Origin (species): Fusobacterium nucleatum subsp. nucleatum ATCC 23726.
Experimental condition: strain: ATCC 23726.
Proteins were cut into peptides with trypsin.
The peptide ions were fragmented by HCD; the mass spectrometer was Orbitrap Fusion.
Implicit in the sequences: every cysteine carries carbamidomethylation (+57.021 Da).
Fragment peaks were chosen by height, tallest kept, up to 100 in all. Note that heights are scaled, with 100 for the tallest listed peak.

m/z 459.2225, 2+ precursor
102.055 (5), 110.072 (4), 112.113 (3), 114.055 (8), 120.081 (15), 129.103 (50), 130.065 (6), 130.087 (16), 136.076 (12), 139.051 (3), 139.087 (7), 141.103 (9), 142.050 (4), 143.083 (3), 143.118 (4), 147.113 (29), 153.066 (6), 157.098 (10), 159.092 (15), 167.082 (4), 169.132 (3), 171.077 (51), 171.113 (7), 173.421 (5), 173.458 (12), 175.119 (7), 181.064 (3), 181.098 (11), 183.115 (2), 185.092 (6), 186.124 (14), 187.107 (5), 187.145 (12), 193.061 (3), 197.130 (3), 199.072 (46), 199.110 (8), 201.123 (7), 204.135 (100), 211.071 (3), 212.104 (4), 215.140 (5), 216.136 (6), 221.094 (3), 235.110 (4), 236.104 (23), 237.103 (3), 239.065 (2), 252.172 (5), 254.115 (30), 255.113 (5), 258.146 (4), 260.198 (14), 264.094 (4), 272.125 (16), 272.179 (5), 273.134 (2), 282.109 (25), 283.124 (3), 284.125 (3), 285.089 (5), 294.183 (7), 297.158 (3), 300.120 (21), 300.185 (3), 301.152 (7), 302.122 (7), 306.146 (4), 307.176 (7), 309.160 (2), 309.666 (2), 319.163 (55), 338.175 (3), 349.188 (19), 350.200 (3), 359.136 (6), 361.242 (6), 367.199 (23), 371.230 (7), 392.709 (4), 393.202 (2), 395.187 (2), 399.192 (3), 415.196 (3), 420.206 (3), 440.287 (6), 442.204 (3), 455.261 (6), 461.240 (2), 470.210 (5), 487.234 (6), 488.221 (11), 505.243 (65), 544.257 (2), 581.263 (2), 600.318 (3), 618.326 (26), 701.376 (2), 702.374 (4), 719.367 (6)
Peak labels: y(1) 147.113; y(2) 204.135; y(3) 319.163; y(4) 505.243; y(5) 618.326; y(5)++ 309.666; b(1) 142.050; b(2) 199.072; b(3) 300.120; y(1)-H2O 129.103; y(1)-NH3 130.087; y(2)-H2O 186.124; y(2)-NH3 187.107; y(3)-H2O 301.152; y(4)-H2O 487.234; y(5)-H2O 600.318; b(2)-H2O 181.064; b(3)-H2O 282.109; a(1) 114.055; a(2) 171.077; a(3) 272.125; internal-TI-CO 187.145; internal-TI-H2O 197.130; internal-TI 215.140; internal-WDG 359.136; internal-IWD 415.196; immonium W 159.092
Plausible peptides:
- [+26.0157]-DGTIWDGK: high, 90%
Modifications: an acetaldehyde adduct on the N-terminus; Precursor mass error: +1.5 ppm; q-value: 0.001; Protein match: Pseudaminic acid synthase (pseI, D5RFF8); Location: 226-233; Stretches of unproven order: none